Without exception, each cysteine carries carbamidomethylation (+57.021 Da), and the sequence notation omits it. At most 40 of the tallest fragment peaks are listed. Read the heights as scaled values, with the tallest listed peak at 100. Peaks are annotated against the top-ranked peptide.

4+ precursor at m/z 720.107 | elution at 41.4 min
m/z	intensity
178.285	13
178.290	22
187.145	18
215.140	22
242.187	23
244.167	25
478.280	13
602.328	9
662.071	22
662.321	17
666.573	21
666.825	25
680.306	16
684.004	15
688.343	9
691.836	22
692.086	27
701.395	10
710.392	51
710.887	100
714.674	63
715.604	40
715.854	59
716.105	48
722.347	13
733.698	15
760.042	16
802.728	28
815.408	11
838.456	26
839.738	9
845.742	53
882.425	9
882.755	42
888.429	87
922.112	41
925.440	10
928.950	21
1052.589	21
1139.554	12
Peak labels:
244.167: y2 +PK
478.280: y4 +PH
815.408: y7 +SSY
1139.554: y11
688.343: y13^2 +VH
684.004: y18^3
722.347: y19^3 +D
760.042: y20^3 +L
802.728: y21^3 +Q
845.742: y22^3 +E
888.429: y23^3 +Q
666.573: y23^4
922.112: y24^3 +T
691.836: y24^4
215.140: b2 +LT
187.145: a2
715.604: parent-H2O^4
715.854: parent-NH3^4
666.825: y23^4 13C
692.086: y24^4 13C
716.105: parent-NH3^4 13C
First choice: LTQEQLDNFRQEVHGN[Ammonia-loss]GLSSYPHPK
Probability: 65%
Could also be: -
Precursor neutral mass: 2876.399 Da

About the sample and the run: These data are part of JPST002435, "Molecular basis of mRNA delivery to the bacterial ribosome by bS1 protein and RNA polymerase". Sample species: Escherichia coli. Sample details: fraction: peptide SEC fraction 8. Digestion: trypsin. Instrument and fragmentation method: Orbitrap Fusion Lumos, HCD.